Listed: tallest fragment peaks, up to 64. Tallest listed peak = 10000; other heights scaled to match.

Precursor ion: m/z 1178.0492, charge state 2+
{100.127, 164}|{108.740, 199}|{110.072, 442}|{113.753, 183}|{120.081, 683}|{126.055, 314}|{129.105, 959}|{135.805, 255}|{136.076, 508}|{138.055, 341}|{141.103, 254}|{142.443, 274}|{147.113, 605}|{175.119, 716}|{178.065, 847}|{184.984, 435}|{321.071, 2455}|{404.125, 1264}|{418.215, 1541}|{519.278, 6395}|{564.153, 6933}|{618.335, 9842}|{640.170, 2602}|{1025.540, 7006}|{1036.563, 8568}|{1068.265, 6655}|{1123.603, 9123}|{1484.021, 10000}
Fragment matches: 147.113 is y1 +K, 519.278 is y5, 618.335 is y6 +V, 1036.563 is y10, 1123.603 is y11 +S, 321.071 is b2 +C[Carbamidomethyl]C[Carbamidomethyl], 564.153 is b4 +QD, 404.125 is C[Carbamidomethyl]QD internal, 120.081 is immonium F
Call: C[Carbamidomethyl]C[Carbamidomethyl]QDPAAGMLQSSFALVGDLSK (0.90)
Intensity explained: 58% | Backbone bonds with an ion: 7 of 21 | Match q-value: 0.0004 | Source protein: HEAT repeat-containing protein (BN1205_037700, A0A0F7V611) | Organism: Toxoplasma gondii | Observed mass: 2354.084 Da

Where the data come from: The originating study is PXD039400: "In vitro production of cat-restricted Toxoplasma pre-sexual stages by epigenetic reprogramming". The study covers Homo sapiens and Toxoplasma gondii RH. Sample conditions: strain: RH AP2XII-1 mAID / AP2XI-2 mAID; material: infected human foreskin fibroblast cells; genotype: AP2XII-1 and AP2XI-2 conditional double knockdown (auxin-inducible degron); treatment: indole-3-acetic acid (AP2 depletion); time: 48 h; medium: DMEM with 10% fetal bovine serum. The proteins underwent trypsin digestion. The mass spectrometer was Q Exactive HF.